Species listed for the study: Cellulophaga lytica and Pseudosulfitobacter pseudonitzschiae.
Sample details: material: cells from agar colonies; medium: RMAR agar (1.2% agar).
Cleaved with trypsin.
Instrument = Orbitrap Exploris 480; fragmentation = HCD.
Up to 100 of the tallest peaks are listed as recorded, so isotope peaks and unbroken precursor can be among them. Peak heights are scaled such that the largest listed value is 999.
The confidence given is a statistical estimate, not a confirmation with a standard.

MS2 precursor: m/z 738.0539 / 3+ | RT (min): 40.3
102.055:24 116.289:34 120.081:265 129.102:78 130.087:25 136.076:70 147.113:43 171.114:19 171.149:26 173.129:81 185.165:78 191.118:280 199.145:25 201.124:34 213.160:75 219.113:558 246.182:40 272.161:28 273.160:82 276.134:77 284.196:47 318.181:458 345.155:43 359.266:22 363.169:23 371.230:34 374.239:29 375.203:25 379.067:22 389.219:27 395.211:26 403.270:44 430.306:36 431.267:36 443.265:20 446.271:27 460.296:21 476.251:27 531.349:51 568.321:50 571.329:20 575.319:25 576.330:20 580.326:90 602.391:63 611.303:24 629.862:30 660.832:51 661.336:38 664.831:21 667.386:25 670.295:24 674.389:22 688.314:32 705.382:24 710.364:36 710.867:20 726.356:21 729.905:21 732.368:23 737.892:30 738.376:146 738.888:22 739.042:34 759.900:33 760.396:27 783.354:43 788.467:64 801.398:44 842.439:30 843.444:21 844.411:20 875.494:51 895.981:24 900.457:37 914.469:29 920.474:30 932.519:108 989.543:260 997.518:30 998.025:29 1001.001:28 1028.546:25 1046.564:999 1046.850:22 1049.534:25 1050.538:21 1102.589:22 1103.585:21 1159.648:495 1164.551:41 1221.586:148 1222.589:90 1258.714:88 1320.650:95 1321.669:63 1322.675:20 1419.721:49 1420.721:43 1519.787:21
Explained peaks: [(147.113, "y1 +K"), (374.239, "y4 +GLG"), (568.321, "y6 +GH"), (667.386, "y7 +V"), (1049.534, "y11"), (1164.551, "y12 +D"), (1221.586, "y13 +G"), (611.303, "y13++"), (1320.650, "y14 +V"), (660.832, "y14++"), (1419.721, "y15 +V"), (710.364, "y15++"), (759.900, "y16++ +V"), (997.518, "y21++"), (219.113, "b2 +AF"), (276.134, "b3 +G"), (129.102, "y1-H2O"), (130.087, "y1-NH3"), (191.118, "a2"), (732.368, "prec-NH3+++"), (272.161, "internal-SAI"), (284.196, "internal-AIV"), (363.169, "internal-GFSA"), (371.230, "internal-SAIV"), (102.055, "E immonium"), (120.081, "F immonium"), (661.336, "y14++ M+1"), (710.867, "y15++ M+1"), (760.396, "y16++ M+1"), (998.025, "y21++ M+1"), (1050.538, "y11 M+1"), (1222.589, "y13 M+1"), (1420.721, "y15 M+1")]
Ranking:
* AFGFSAIVVVGDEN[-17.0265]GVVGHGLGK (65%)